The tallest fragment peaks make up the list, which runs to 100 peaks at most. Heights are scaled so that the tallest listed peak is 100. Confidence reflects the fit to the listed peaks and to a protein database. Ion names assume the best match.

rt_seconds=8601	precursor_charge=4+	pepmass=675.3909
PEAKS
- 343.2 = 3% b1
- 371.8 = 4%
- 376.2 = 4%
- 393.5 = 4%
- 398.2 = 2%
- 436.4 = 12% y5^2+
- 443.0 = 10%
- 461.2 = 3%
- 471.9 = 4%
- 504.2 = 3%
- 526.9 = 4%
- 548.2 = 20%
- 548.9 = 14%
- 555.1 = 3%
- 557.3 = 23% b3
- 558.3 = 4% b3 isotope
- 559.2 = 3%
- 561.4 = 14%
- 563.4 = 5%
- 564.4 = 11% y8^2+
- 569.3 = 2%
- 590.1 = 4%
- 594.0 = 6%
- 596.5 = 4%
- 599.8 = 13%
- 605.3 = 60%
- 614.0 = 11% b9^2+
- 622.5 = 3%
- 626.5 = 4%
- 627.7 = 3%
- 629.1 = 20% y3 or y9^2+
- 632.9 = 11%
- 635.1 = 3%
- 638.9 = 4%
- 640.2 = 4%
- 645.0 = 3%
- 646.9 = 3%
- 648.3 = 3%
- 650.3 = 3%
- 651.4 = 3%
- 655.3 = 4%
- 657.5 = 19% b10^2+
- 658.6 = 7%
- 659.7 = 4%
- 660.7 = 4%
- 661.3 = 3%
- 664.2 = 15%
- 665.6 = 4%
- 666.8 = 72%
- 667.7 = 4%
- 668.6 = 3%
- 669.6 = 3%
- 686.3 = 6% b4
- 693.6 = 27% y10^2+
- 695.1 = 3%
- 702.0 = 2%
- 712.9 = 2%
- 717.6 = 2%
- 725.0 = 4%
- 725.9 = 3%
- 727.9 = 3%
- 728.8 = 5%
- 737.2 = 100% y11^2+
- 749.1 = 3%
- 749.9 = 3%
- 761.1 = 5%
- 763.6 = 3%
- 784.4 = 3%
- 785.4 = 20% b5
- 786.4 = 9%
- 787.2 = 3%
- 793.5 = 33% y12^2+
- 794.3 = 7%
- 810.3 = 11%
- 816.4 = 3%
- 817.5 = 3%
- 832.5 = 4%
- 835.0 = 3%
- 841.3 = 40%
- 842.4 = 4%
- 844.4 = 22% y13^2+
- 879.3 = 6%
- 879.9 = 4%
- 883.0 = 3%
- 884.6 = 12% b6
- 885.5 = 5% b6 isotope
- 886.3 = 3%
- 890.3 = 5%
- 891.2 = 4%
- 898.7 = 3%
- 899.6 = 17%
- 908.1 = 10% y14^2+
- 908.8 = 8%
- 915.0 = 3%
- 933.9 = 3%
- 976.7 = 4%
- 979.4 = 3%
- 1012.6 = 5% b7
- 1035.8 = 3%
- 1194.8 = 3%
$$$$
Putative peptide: [TMT6plex]-IITEVVQTLSEENAAEIK[TMT6plex]PR (confidence 99%)
Chemical formula: C113[13C]8H206N28[15N]2O38; Calculated mass: 2697.5318 Da; Precursor mass error: +1.0 ppm; Bonds covered: 11 of 19; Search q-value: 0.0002; Organism: Paratrimastix pyriformis; Stretches of unproven order: I2-T3, N13-A15, E16-R20

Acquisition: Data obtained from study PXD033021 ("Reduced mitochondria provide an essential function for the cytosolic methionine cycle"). Species of origin: Paratrimastix pyriformis. Digest: trypsin. The instrument was Orbitrap Fusion, and the fragmentation method was CID. Low-resolution MS/MS; allow 0.5 m/z on fragment masses.